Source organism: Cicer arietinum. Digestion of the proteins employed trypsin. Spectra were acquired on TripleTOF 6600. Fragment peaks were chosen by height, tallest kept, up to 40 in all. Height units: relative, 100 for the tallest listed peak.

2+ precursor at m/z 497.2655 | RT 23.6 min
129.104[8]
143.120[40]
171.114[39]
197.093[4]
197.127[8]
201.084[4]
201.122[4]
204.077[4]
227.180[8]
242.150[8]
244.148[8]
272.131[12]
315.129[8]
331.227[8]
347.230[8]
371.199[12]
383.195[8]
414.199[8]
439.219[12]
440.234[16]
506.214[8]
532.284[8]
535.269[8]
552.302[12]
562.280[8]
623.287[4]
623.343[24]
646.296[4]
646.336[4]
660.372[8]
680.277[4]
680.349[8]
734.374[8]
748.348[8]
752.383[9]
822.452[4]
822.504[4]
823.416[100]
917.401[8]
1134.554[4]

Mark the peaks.
129.104 [y1-H2O]; 143.120 [a2]; 171.114 [b2]; 242.150 [b3]; 371.199 [b4]; 439.219 [y3]; 535.269 [y4-NH3]; 552.302 [y4]; 623.343 [y5]; 734.374 [y6-H2O]; 752.383 [y6]; 823.416 [y7]

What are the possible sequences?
{"GIAEAIYEK": "99%"}

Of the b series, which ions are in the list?
b2, b3 and b4.